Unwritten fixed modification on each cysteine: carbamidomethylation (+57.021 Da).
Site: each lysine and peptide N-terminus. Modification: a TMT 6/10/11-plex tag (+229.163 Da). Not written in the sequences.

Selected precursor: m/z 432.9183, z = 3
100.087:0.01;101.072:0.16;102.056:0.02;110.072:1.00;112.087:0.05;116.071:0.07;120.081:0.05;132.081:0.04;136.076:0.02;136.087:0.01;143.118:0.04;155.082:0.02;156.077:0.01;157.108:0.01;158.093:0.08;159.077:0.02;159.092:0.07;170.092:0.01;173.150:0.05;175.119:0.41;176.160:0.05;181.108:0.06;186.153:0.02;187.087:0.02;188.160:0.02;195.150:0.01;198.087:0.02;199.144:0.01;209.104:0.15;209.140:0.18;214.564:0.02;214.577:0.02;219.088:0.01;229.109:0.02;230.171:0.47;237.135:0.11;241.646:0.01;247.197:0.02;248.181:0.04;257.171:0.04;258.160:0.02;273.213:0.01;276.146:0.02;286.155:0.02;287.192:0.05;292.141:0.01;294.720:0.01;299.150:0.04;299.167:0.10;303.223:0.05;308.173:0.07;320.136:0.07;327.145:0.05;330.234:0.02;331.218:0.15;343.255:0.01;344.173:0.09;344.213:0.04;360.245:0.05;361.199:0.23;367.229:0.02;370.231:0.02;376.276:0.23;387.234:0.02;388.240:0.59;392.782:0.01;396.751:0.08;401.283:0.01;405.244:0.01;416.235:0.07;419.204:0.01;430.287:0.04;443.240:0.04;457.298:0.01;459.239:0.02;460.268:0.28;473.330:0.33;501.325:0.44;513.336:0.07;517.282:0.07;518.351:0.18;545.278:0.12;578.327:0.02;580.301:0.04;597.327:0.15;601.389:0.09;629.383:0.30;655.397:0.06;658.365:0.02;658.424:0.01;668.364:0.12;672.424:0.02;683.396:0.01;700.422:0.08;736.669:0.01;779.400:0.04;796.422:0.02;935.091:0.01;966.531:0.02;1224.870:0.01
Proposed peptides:
#1 TGLQAHVWR (confident)
Mods: only the fixed ones | Chemical formula: C56[13C]4H94N17[15N]O14 | Calculated monoisotopic mass: 1295.7301 Da | Backbone bonds with an ion: 8 of 8 | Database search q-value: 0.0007 | Taxon: Mus musculus | Measured neutral mass: 1295.733 Da
Assignments:
| m/z | ion |
|---|---|
| 110.07 | imm H |
| 388.24 | b2 |
| 230.17 | tag ion |
| 501.33 | b3 |
| 175.12 | y1 |
| 473.33 | a3 |
| 629.38 | b4 |
| 460.27 | y3 |
| 361.20 | y2 |
| 209.14 | internal HV-CO |
| 101.07 | imm Q |
| 597.33 | y4 |
| 209.10 | internal AH |
| 331.22 | b1 |
| 668.36 | y5 |
| 237.14 | internal HV |
| 299.17 | y4 2+ |
| 601.39 | a4 |
| 344.17 | y2-NH3 |
| 700.42 | b5 |
| 158.09 | y1-NH3 |
| 308.17 | internal AHV |
| 159.09 | imm W |
| 181.11 | internal AH-CO |
| 303.22 | a1 |
| 360.25 | a2 |
| 112.09 | imm R-NH3 |
| 779.40 | y6-NH3 |
| 443.24 | y3-NH3 |
| 580.30 | y4-NH3 |
| 796.42 | y6 |
| 258.16 | internal VW-CO |
| 370.23 | b2-H2O |
| 672.42 | a5 |
| 286.16 | internal VW |
| 966.53 | y8 |
| 157.11 | y1-H2O |
| 683.40 | b5-NH3 |

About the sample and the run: The sample derives from Mus musculus. Experimental condition: material: skeletal muscle. Proteolysis: trypsin. The experiment used Q Exactive HF as its mass spectrometer.